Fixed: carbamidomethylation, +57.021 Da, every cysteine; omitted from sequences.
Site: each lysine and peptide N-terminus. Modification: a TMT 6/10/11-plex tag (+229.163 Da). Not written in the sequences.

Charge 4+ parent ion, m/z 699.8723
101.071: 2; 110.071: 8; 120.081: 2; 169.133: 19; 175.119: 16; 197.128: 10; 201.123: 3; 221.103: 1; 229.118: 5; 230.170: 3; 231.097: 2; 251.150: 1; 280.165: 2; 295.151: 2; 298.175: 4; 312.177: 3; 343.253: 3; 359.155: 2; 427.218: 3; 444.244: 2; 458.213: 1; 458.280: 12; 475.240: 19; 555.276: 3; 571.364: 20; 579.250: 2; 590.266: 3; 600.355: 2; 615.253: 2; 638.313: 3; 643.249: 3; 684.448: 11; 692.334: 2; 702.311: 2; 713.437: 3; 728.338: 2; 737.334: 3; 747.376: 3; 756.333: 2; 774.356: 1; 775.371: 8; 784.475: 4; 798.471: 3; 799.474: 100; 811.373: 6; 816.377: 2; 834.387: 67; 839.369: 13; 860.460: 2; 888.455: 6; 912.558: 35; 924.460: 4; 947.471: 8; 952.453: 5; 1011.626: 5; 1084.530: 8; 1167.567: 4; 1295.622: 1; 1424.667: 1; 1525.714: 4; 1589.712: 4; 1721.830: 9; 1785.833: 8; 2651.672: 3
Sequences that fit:
* IDLLDLVPVTEQM(ox)HIPFDYHR (high, 99%)
Mods: oxidation on M13 | Elemental formula: C125[13C]4H199N30[15N]O36S | Calculated mass: 2795.4519 Da | Precursor mass error: +2.9 ppm | Matched intensity: 84% | Backbone bonds with an ion: 16 of 20 | Protein match: K Homology domain-containing protein (NEMVEDRAFT_v1g211503, A7SFJ6) | Position in protein: 855-875
Interpreted peaks:
101.071: 2 (imm. Q); 110.071: 8 (imm. H); 120.081: 2 (imm. F); 169.133: 19 (VP-CO internal); 175.119: 16 (y1); 197.128: 10 (VP internal); 201.123: 3 (VT internal); 221.103: 1 (?); 229.118: 5 (DL internal); 230.170: 3 (cleaved tag); 231.097: 2 (TE internal); 251.150: 1 (HI internal); 280.165: 2 (PVT-H2O internal); 295.151: 2 (y2-NH3); 298.175: 4 (PVT internal); 312.177: 3 (y2); 343.253: 3 (b1); 359.155: 2 (TEQ internal); 427.218: 3 (PVTE internal); 444.244: 2 (?); 458.213: 1 (y3-NH3); 458.280: 12 (b2); 475.240: 19 (y3); 555.276: 3 (PVTEQ internal); 571.364: 20 (b3); 579.250: 2 (?); 590.266: 3 (y4); 600.355: 2 (?); 615.253: 2 (?); 638.313: 3 (?); 643.249: 3 (?); 684.448: 11 (b4); 692.334: 2 (?); 702.311: 2 (PVTEQM(ox) internal); 713.437: 3 (?); 728.338: 2 (?); 737.334: 3 (y5); 747.376: 3 (?); 756.333: 2 (?); 774.356: 1 (?); 775.371: 8 (?); 784.475: 4 (?); 798.471: 3 (?); 799.474: 100 (b5); 811.373: 6 (?); 816.377: 2 (y6-H2O); 834.387: 67 (y6); 839.369: 13 (?); 860.460: 2 (?); 888.455: 6 (?); 912.558: 35 (b6); 924.460: 4 (?); 947.471: 8 (y7); 952.453: 5 (?); 1011.626: 5 (b7); 1084.530: 8 (y8); 1167.567: 4 (y9-CH4SO); 1295.622: 1 (y10-CH4SO); 1424.667: 1 (y11-CH4SO); 1525.714: 4 (y12-CH4SO); 1589.712: 4 (y12); 1721.830: 9 (y14-CH4SO); 1785.833: 8 (y14); 2651.672: 3 (?)

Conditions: Sample: Nematostella vectensis. Sample conditions: material: decellularized mesoglea (extracellular matrix). Peptides were produced with trypsin as the protease. The mass spectrometer was Q Exactive.